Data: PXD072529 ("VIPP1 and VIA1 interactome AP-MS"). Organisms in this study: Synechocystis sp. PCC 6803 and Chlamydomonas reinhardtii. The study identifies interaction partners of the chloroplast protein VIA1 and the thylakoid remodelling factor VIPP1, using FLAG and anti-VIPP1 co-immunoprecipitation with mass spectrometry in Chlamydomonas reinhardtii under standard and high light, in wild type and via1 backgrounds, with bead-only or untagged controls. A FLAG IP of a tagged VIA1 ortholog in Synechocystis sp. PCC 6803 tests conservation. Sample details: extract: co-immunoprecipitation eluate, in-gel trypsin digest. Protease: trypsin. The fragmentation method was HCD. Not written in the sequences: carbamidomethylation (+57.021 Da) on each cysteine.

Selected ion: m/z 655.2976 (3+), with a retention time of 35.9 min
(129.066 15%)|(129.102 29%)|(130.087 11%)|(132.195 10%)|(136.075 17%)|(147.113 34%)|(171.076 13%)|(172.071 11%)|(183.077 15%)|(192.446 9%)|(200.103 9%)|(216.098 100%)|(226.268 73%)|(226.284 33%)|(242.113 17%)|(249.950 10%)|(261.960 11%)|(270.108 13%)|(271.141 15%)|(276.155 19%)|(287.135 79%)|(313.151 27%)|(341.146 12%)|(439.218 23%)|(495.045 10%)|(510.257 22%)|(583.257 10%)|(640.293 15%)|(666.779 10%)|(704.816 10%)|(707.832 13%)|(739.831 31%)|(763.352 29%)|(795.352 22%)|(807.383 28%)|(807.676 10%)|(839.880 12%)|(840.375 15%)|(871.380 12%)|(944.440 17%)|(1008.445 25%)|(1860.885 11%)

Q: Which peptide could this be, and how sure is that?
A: TNAAQAEGNVHDM(ox)VAYEK - 99%

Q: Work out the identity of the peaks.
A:
129.102: y1-18
130.087: y1-17
136.075: imm(Y)
147.113: y1
172.071: int GN
200.103: int AQ
216.098: b2
270.108: b3-17
271.141: int AAQ
276.155: y2
287.135: b3
341.146: b4-17
439.218: y3
510.257: y4
707.832: y13-64^2
739.831: y13^2
795.352: y14-17^2
807.383: y7-64
871.380: y7
1008.445: y8

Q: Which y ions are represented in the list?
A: y1, y2, y3, y4, y7, y8 and y13.

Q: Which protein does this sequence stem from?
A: Inosine-5'-monophosphate dehydrogenase (CHLRE_14g614300v5, A8JAP7, Chlamydomonas reinhardtii), residues 487 to 504.

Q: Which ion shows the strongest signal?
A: m/z: 216.098 | Ion: b2 | Description: the first 2 residues (TN), charge 1+

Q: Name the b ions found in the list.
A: b2 and b3.